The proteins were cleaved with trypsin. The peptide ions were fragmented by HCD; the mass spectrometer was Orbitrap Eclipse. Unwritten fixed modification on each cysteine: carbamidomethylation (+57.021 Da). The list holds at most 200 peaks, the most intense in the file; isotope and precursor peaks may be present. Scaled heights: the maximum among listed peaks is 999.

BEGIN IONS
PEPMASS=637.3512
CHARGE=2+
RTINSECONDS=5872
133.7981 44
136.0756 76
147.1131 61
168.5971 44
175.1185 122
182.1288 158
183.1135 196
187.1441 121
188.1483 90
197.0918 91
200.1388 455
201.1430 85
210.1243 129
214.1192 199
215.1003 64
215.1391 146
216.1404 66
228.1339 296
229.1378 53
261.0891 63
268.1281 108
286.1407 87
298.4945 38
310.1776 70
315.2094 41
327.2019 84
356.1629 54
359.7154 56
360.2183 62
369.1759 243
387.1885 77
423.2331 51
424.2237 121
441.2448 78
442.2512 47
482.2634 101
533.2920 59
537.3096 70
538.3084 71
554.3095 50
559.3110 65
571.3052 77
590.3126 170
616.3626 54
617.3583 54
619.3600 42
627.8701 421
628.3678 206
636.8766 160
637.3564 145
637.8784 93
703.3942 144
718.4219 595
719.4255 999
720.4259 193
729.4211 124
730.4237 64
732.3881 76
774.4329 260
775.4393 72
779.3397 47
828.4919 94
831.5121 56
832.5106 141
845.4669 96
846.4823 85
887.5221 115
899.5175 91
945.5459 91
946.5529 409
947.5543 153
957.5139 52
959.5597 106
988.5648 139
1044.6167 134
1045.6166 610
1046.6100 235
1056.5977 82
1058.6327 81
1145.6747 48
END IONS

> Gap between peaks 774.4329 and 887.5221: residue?
Difference 113.0892, in line with leucine or isoleucine (L/I) (residue mass 113.0841).

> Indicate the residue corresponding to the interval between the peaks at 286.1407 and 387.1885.
With a residue mass of 101.0477, threonine (T) matches the gap of 101.0478.

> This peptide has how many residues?
Number of residues: 13.

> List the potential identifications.
[Acetyl]-ATATIALGADSIK (confidence 0.99)

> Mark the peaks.
147.1131 [y(1)+], 197.0918 [b(2)-H2O+], 215.1003 [b(2)+], 268.1281 [b(3)-H2O+], 286.1407 [b(3)+], 369.1759 [b(4)-H2O+], 387.1885 [b(4)+], 482.2634 [b(5)-H2O+], 533.2920 [y(5)+], 571.3052 [b(6)+], 590.3126 [y(6)+], 637.3564 [precursor++], 703.3942 [y(7)+], 774.4329 [y(8)+], 775.4393 [y(8)+ iso1], 887.5221 [y(9)+], 988.5648 [y(10)+]
Probable second peptide in the scan: QVVNIPSFIVR [z=2] - 175.1185 [y(1)+], 228.1339 [b(2)+], 327.2019 [b(3)+], 441.2448 [b(4)+], 718.4219 [y(6)+], 831.5121 [y(7)+], 945.5459 [y(8)+], 1044.6167 [y(9)+]